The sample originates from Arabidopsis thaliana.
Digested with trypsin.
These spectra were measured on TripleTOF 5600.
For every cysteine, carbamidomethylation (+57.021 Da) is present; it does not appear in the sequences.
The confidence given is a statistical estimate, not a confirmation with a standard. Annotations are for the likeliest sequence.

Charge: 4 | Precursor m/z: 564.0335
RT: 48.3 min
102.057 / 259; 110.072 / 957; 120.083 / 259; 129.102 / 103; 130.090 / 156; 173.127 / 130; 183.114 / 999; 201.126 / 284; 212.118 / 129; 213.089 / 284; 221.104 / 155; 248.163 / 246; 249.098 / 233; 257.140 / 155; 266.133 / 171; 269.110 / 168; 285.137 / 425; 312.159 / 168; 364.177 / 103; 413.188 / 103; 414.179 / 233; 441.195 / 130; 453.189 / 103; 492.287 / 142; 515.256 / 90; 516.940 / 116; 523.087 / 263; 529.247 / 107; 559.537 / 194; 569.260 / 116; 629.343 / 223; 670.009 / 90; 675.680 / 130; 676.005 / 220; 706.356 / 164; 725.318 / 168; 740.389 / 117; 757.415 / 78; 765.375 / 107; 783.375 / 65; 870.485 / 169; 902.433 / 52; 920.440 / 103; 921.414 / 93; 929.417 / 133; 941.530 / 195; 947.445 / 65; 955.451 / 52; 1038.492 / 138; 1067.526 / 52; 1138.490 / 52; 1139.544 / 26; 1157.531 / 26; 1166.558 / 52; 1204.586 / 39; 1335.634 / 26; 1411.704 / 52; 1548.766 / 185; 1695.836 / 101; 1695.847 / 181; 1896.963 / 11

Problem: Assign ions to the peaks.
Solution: 248.163 y(2), 492.287 y(4), 629.343 y(5), 757.415 y(6), 870.485 y(7), 941.530 y(8), 1411.704 y(12), 706.356 y(12)++, 1548.766 y(13), 1695.847 y(14), 675.680 y(17)+++, 129.102 y(1)-H2O, 740.389 y(6)-NH3, 441.195 b(4)-H2O, 1157.531 b(10)-H2O, 201.126 a(2), 559.537 parent-H2O++++, 414.179 int(FHE), 110.072 imm(H), 120.083 imm(F)

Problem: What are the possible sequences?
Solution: EVETVFHEFGHALQHMLTK
Posterior probability: 0.99

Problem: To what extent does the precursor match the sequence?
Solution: The deviation from the calculated m/z of 564.0335 is 0.0 ppm.

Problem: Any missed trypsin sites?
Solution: Count: 0.

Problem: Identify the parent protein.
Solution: Probable cytosolic oligopeptidase A (CYOP, Q949P2), residues 477 to 495 (other genes whose proteins hold it: 5).